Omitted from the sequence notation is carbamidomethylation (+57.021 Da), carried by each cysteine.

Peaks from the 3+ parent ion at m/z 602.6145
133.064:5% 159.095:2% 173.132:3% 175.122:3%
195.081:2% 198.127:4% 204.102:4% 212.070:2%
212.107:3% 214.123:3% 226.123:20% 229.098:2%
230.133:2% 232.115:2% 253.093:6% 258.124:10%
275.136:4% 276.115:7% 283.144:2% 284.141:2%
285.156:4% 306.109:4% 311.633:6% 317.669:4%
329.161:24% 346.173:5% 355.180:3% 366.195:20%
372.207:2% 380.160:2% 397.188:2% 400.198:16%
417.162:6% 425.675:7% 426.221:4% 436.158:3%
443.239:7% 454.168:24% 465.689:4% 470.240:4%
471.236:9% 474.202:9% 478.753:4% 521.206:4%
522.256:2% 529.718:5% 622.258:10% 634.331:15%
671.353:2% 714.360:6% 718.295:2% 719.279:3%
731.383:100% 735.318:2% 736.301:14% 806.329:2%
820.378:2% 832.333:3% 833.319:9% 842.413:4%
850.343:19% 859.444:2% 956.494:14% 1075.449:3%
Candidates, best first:
  HDSNPANNPQPPAQYR	99%
Mods: none
Chemical formula: C76H112N26O26
Theoretical neutral mass: 1804.8241 Da
Error: -1.3 ppm
Matched intensity: 64%
Backbone bonds with an ion: 9 of 15
Precursor neutral mass: 1804.822 Da
Residues the ladder does not order: H1-D2, S3-N4, P12-R16
Fragment assignments:
133.064:5%(n/a) 159.095:2%(n/a) 173.132:3%(n/a) 175.122:3%(n/a)
195.081:2%(n/a) 198.127:4%(n/a) 204.102:4%(n/a) 212.070:2%(n/a)
212.107:3%(n/a) 214.123:3%(n/a) 226.123:20%(n/a) 229.098:2%(n/a)
230.133:2%(n/a) 232.115:2%(n/a) 253.093:6%(b2) 258.124:10%(n/a)
275.136:4%(n/a) 276.115:7%(b5++) 283.144:2%(n/a) 284.141:2%(n/a)
285.156:4%(n/a) 306.109:4%(n/a) 311.633:6%(b6++) 317.669:4%(y5++)
329.161:24%(n/a) 346.173:5%(n/a) 355.180:3%(n/a) 366.195:20%(y6++)
372.207:2%(n/a) 380.160:2%(n/a) 397.188:2%(n/a) 400.198:16%(n/a)
417.162:6%(b8-NH3++) 425.675:7%(b8++) 426.221:4%(n/a) 436.158:3%(b4-H2O)
443.239:7%(n/a) 454.168:24%(b4) 465.689:4%(b9-NH3++) 470.240:4%(y8-NH3++)
471.236:9%(n/a) 474.202:9%(b9++) 478.753:4%(y8++) 521.206:4%(n/a)
522.256:2%(n/a) 529.718:5%(b10-NH3++) 622.258:10%(b6) 634.331:15%(y5)
671.353:2%(n/a) 714.360:6%(y6-NH3) 718.295:2%(b7-H2O) 719.279:3%(b7-NH3)
731.383:100%(y6) 735.318:2%(n/a) 736.301:14%(b7) 806.329:2%(n/a)
820.378:2%(n/a) 832.333:3%(b8-H2O) 833.319:9%(b8-NH3) 842.413:4%(y7-NH3)
850.343:19%(b8) 859.444:2%(y7) 956.494:14%(y8) 1075.449:3%(b10)

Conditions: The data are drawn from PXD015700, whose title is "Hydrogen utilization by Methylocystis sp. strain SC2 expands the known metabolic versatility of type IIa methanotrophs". The material is from Methylocystis hydrogenophila. Sample conditions: strain: SC2; material: cells. Digestion: trypsin. Recorded on Q Exactive.